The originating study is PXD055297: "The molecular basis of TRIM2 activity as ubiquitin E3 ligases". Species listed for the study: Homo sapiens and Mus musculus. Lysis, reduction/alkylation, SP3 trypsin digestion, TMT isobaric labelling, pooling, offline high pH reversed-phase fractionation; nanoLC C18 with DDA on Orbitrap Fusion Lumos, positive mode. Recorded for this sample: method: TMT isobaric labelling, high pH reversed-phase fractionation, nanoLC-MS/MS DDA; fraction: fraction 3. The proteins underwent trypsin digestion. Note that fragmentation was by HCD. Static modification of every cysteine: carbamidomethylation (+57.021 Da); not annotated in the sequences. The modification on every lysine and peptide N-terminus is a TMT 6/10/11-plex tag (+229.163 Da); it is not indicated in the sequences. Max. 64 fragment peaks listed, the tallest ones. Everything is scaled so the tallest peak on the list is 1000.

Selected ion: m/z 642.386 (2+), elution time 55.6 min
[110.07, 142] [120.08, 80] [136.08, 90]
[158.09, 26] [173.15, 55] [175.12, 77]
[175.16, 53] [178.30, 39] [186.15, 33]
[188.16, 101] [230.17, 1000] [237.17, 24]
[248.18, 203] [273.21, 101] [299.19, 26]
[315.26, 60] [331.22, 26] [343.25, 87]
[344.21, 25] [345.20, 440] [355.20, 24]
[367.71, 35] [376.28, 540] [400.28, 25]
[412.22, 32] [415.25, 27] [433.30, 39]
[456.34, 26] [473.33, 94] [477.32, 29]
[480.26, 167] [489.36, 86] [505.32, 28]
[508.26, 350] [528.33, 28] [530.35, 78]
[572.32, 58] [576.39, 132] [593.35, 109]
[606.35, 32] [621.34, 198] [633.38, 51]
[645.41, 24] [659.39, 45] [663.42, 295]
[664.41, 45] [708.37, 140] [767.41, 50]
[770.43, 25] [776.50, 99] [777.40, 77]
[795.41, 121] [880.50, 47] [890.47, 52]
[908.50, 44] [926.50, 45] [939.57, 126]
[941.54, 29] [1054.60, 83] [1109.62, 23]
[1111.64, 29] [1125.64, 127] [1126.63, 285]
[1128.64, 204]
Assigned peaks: 136.08 [Imm-Y] | 230.17 [tag ion] | 345.20 [b1] | 376.28 [y1] | 480.26 [a2] | 489.36 [y2] | 508.26 [b2] | 576.39 [y3] | 593.35 [a3] | 621.34 [b3] | 633.38 [prec-H2O++] | 645.41 [y4-H2O] | 663.42 [y4] | 708.37 [b4] | 767.41 [a5] | 776.50 [y5] | 777.40 [b5-H2O] | 795.41 [b5] | 880.50 [a6] | 890.47 [b6-H2O] | 908.50 [b6] | 939.57 [y6]
Candidate sequences:
#1 DYISSLK [possible, 50%]
#2 DYLSSLK [possible, 50%]
Leucine and isoleucine cannot be told apart here.